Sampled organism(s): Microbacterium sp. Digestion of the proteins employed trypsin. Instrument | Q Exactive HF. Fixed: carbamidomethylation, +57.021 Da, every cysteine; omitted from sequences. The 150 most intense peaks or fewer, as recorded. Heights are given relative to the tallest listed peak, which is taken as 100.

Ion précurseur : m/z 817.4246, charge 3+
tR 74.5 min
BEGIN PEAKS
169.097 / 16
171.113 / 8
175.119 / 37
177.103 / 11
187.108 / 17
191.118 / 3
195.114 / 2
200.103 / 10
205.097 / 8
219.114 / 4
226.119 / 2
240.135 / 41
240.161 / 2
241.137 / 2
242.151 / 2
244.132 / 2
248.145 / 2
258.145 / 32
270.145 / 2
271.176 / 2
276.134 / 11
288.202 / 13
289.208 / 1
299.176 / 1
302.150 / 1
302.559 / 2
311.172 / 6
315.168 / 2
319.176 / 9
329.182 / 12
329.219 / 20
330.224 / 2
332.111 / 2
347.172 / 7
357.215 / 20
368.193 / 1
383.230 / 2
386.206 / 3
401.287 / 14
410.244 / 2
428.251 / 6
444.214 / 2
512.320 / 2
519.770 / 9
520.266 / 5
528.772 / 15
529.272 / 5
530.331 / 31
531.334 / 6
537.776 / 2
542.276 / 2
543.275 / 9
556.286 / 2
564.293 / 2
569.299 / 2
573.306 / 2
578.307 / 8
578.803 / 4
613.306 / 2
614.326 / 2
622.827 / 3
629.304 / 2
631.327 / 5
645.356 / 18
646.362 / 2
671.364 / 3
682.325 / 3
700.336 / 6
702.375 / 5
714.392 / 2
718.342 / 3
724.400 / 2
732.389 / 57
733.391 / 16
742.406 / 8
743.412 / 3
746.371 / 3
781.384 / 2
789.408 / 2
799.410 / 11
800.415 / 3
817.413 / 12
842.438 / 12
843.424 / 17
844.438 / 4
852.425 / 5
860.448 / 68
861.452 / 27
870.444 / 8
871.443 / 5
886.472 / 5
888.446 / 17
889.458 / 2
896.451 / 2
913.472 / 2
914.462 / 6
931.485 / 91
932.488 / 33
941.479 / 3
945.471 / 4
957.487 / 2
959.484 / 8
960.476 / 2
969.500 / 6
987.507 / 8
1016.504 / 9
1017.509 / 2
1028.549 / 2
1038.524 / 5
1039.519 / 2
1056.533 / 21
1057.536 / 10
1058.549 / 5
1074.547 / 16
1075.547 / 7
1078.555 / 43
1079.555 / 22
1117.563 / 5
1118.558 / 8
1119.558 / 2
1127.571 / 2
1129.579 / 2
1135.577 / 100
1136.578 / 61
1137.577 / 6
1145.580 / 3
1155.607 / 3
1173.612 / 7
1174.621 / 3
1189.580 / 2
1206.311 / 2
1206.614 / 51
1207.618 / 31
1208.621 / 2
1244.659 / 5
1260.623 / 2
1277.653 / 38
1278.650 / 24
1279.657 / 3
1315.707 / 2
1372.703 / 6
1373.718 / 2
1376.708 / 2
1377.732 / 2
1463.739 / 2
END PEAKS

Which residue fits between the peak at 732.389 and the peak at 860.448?
gap=128.059; residue=glutamine (Q); residue mass=128.059

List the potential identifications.
VSAVADKAGSTSVAAGFAQSDELIR, 99%

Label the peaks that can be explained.
169.097 = b2-18, 171.113 = int. AV, 175.119 = y1, 177.103 = int. GF-28, 187.108 = b2, 191.118 = int. FA-28, 200.103 = int. AQ, 205.097 = int. GF, 219.114 = int. FA, 240.135 = b3-18, 241.137 = b3-18 13C, 242.151 = int. AVA, 258.145 = b3, 271.176 = y2-17, 276.134 = int. AGF, 288.202 = y2, 289.208 = y2 13C, 315.168 = int. ADK, 329.182 = int. SAVA, 329.219 = a4, 330.224 = a4 13C, 332.111 = int. SDE, 347.172 = int. FAQ, 357.215 = b4, 386.206 = int. ADKA, 401.287 = y3, 410.244 = b5-18, 428.251 = b5, 512.320 = y4-18, 528.772 = b12-18(2+), 529.272 = b12-18(2+) 13C, 530.331 = y4, 531.334 = y4 13C, 537.776 = b12(2+), 543.275 = b6, 578.307 = b13-18(2+), 622.827 = b14(2+), 645.356 = y5, 646.362 = y5 13C, 671.364 = b7, 724.400 = b8-18, 732.389 = y6, 733.391 = y6 13C, 742.406 = b8, 743.412 = b8 13C, 842.438 = y7-18, 843.424 = y7-17, 860.448 = y7, 861.452 = y7 13C, 886.472 = b10, 913.472 = y8-18, 914.462 = y8-17, 931.485 = y8, 932.488 = y8 13C, 969.500 = b11-18, 987.507 = b11, 1038.524 = y21-18(2+), 1056.533 = b12-18, 1057.536 = b12-18 13C, 1058.549 = b12-18 13C2, 1074.547 = b12, 1075.547 = b12 13C, 1078.555 = y9, 1079.555 = y9 13C, 1117.563 = y10-18, 1118.558 = y10-17, 1119.558 = y10-17 13C, 1129.579 = b24-18(2+), 1135.577 = y10, 1136.578 = y10 13C, 1137.577 = y10 13C2, 1155.607 = b13-18, 1173.612 = b13, 1174.621 = b13 13C, 1189.580 = y11-17, 1206.614 = y11, 1207.618 = y11 13C, 1208.621 = y11 13C2, 1244.659 = b14, 1260.623 = y12-17, 1277.653 = y12, 1278.650 = y12 13C, 1279.657 = y12 13C2, 1315.707 = b15, 1372.703 = b16, 1373.718 = b16 13C, 1376.708 = y13, 1463.739 = y14

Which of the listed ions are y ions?
y1, y2, y3, y4, y5, y6, y7, y8, y9, y10, y11, y12, y13 and y14.

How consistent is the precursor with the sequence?
That is an error of +2.9 ppm, since the calculated m/z is 817.4222.

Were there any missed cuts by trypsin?
Count: 1. Location: after K7.

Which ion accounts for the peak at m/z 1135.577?
m/z 1135.577 is labelled y10, which refers to the last 10 residues (GFAQSDELIR), charge 1+.